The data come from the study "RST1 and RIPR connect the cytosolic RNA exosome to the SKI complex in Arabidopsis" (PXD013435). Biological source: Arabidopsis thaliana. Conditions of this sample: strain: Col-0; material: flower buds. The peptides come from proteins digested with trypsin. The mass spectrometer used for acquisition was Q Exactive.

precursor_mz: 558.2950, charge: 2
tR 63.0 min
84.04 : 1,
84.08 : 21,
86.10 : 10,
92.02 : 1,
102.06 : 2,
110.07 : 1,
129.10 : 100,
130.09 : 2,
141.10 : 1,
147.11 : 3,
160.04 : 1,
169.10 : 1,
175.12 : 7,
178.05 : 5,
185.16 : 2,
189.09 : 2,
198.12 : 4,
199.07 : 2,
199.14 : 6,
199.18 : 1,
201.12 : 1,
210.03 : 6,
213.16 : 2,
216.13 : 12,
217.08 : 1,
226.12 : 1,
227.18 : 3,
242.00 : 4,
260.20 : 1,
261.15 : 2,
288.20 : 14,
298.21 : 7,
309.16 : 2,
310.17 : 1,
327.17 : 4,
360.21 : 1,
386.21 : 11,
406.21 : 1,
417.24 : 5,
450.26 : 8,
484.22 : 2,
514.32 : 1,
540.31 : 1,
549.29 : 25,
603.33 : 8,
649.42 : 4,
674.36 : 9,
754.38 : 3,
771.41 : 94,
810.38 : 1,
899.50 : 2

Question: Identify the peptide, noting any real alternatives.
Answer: ESKPAWELR [99%]

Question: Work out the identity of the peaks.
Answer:
771.41,y6
549.29,precursor-H2O++
84.08,imm(K-NH3)
288.20,y2
216.13,internal-SK
386.21,y6++
86.10,imm(L/I)
674.36,y5
603.33,y4
450.26,y7++
175.12,y1
417.24,y3
198.12,internal-SK-H2O
327.17,b3-H2O
754.38,y6-NH3
484.22,internal-PAWE
199.07,b2-H2O
899.50,y7
102.06,a1
189.09,a2
169.10,internal-PA
217.08,b2
141.10,internal-PA-CO
810.38,b7-H2O
84.04,imm(E-H2O)